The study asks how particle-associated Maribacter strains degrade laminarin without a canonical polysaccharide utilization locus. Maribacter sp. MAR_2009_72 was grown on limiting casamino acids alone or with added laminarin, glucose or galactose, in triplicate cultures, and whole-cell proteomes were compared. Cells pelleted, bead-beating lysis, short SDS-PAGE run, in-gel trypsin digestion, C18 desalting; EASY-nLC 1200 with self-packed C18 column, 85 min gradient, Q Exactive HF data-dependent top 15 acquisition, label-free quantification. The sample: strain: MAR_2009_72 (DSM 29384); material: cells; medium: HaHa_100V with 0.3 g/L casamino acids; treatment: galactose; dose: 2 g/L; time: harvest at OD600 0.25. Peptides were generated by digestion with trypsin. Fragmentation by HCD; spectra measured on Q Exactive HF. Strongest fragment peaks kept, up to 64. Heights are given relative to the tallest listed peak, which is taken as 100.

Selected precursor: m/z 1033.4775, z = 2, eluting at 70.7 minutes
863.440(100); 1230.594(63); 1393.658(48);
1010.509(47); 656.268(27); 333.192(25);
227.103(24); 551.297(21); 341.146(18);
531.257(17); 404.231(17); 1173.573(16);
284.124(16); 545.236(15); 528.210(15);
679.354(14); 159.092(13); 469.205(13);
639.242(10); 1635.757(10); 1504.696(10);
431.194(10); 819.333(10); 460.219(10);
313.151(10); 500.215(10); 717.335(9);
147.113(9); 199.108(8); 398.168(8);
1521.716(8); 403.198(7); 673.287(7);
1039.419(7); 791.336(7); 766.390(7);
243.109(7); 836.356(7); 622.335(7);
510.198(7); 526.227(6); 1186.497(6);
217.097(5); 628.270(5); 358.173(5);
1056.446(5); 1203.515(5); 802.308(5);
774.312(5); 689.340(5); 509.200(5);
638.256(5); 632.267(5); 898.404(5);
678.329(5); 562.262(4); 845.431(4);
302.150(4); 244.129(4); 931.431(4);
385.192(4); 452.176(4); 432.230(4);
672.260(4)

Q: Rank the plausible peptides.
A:
#1 FGPENQYGYFPSGAFAWK (0.99)

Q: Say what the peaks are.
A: 147.113 y1+; 159.092 immonium W; 199.108 internal PE-CO; 227.103 internal PE; 243.109 internal NQ; 284.124 internal GPE; 302.150 b3+; 313.151 internal PSGA; 333.192 y2+; 341.146 internal PEN; 398.168 internal GPEN; 403.198 a4+; 404.231 y3+; 431.194 b4+; 460.219 internal PSGAF; 469.205 internal PENQ; 528.210 b5-NH3+; 531.257 internal PSGAFA; 545.236 b5+; 551.297 y4+; 622.335 y5+; 632.267 internal PENQY; 656.268 b6-NH3+; 679.354 y6+; 766.390 y7+; 819.333 b7-NH3+; 836.356 b7+; 845.431 y8-H2O+; 863.440 y8+; 931.431 y16++; 1010.509 y9+; 1039.419 b9-NH3+; 1056.446 b9+; 1173.573 y10+; 1203.515 b10+; 1230.594 y11+; 1393.658 y12+; 1504.696 y13-NH3+; 1521.716 y13+; 1635.757 y14+